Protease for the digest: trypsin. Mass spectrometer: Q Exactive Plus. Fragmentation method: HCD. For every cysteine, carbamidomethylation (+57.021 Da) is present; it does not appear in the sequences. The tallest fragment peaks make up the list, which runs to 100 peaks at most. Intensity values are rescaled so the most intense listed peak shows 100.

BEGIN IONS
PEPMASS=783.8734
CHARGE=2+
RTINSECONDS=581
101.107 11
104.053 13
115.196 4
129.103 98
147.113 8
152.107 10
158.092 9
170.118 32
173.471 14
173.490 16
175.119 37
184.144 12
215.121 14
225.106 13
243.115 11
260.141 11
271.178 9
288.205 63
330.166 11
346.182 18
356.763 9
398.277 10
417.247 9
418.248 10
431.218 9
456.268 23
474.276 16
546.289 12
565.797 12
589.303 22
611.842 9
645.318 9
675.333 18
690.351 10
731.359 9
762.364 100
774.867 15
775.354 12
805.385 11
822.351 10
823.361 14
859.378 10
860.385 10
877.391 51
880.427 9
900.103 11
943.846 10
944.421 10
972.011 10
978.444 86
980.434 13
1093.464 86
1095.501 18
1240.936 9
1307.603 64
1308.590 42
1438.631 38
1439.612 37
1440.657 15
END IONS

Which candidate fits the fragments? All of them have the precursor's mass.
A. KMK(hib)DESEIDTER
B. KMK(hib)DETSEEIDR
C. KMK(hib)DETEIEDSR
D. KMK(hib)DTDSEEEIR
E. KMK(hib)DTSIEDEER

(D)
Matched b and y ions stand at 10 for A, 8 for B, 8 for C, 16 for D and 10 for E.

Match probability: 90%
Fragment assignments: 175.119 -> y(1); 288.205 -> y(2); 417.247 -> y(3); 546.289 -> y(4); 675.333 -> y(5); 762.364 -> y(6); 877.391 -> y(7); 978.444 -> y(8); 1093.464 -> y(9); 1307.603 -> y(10); 1438.631 -> y(11); 260.141 -> b(2); 474.276 -> b(3); 589.303 -> b(4); 690.351 -> b(5); 805.385 -> b(6); 158.092 -> y(1)-NH3; 271.178 -> y(2)-NH3; 859.378 -> y(7)-H2O; 243.115 -> b(2)-NH3; 456.268 -> b(3)-H2O; 101.107 -> a(1); 774.867 -> precursor-H2O++; 775.354 -> precursor-NH3++; 330.166 -> int. K(hib)D; 346.182 -> int. MK(hib); 431.218 -> int. K(hib)DT; 104.053 -> Imm-M; 860.385 -> y(7)-H2O M+1